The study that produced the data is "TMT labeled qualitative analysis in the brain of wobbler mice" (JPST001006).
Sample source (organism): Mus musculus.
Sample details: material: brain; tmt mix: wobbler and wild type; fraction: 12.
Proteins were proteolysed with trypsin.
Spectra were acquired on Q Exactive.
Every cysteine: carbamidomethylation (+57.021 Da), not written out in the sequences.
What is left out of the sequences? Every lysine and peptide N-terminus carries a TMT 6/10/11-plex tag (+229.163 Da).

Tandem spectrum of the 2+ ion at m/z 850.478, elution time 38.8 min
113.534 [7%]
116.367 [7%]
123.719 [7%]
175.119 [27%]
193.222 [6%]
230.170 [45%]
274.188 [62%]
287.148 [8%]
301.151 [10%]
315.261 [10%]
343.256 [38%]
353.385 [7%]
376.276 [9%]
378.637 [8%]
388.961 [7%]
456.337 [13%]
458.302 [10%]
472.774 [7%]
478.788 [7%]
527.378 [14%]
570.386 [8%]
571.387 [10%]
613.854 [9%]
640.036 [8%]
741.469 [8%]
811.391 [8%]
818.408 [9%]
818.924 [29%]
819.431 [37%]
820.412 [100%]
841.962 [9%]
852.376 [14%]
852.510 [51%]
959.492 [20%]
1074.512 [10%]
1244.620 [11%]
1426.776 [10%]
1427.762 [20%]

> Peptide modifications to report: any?
Yes: deamidation on N5.

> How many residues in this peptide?
Number of residues: 13.

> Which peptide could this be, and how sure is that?
LLAVN(+0.98)NTNLQDVR - 0.99

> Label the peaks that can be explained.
{"175.119": "y1", "274.188": "y2", "959.492": "y8", "1074.512": "y9", "1244.620": "y11", "343.256": "b1", "456.337": "b2", "527.378": "b3", "741.469": "b5", "1426.776": "b11", "315.261": "a1", "841.962": "precursor-NH3 2+", "230.170": "intact tag"}

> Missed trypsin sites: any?
There are none.

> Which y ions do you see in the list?
y1, y2, y8, y9 and y11.

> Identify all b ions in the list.
b1, b2, b3, b5 and b11.

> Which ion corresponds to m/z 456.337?
m/z 456.337 corresponds to b2, i.e. the first 2 residues (LL), charge 1+.